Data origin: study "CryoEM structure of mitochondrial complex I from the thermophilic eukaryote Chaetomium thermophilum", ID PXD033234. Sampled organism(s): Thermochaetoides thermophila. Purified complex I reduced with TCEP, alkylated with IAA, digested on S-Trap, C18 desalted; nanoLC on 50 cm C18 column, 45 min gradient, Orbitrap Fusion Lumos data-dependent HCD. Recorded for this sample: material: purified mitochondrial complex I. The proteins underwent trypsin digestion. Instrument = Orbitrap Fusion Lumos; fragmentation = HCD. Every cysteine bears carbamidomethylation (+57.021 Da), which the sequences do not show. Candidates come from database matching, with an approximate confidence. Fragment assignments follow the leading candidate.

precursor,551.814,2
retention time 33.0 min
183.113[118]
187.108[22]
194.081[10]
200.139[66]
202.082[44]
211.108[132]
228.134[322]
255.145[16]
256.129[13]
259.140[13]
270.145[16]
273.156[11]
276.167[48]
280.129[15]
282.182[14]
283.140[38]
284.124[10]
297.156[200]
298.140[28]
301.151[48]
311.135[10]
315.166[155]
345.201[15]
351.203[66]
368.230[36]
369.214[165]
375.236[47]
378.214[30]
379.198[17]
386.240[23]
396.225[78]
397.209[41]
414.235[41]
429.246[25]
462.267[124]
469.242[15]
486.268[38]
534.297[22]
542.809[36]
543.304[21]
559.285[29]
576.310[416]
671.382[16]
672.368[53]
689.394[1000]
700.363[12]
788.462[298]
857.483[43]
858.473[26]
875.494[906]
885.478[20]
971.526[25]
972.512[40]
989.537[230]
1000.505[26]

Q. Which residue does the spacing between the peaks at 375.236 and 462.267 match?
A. gap=87.031; residue=serine (S); residue mass=87.032

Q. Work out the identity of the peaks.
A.
  276.167 y2
  375.236 y3
  462.267 y4
  576.310 y5
  689.394 y6
  345.201 y6++
  788.462 y7
  875.494 y8
  989.537 y9
  228.134 b2
  315.166 b3
  414.235 b4
  259.140 y2-NH3
  559.285 y5-NH3
  671.382 y6-H2O
  672.368 y6-NH3
  857.483 y8-H2O
  858.473 y8-NH3
  429.246 y8-H2O++
  971.526 y9-H2O
  972.512 y9-NH3
  486.268 y9-H2O++
  211.108 b2-NH3
  297.156 b3-H2O
  298.140 b3-NH3
  396.225 b4-H2O
  397.209 b4-NH3
  200.139 a2
  386.240 a4
  542.809 precursor-H2O++
  543.304 precursor-NH3++
  187.108 int. SV
  202.082 int. NS
  283.140 int. NSV-H2O
  301.151 int. NSV

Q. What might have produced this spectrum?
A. LNSVLNSVTR, 0.99